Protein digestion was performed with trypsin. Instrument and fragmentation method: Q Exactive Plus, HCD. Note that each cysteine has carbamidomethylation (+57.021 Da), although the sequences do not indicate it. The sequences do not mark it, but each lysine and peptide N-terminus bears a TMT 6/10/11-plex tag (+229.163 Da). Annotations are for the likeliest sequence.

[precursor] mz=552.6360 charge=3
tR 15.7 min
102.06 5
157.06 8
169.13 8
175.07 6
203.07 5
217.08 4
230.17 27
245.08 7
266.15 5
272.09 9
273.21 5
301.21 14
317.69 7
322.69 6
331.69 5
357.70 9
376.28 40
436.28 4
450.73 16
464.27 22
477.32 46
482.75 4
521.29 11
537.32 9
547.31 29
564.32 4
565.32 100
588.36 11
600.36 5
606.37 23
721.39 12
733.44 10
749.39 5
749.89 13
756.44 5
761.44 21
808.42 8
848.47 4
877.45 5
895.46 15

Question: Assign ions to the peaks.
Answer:
ion	m/z
y1	376.28
y2	477.32
y3	606.37
y4	721.39
y5	808.42
y6	895.46
b1	301.21
b2	464.27
b3	565.32
b5	761.44
b6	848.47
y3-H2O	588.36
y6-H2O	877.45
b3-H2O	547.31
a1	273.21
a2	436.28
a3	537.32
a5	733.44
int. SS-H2O	157.06
int. SS	175.07
int. SD	203.07
int. DE-CO	217.08
int. DE	245.08
immonium E	102.06
tag ion	230.17

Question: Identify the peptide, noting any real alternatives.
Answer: AYTPVSSDETK
Confidence: 99%

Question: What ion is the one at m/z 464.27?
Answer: The annotation at m/z 464.27 is b2, which stands for the first 2 residues (AY), charge 1+.

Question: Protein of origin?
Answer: NADH-cytochrome b5 reductase 2 (CYB5R2, Q5ZHX7), residues 96 to 106.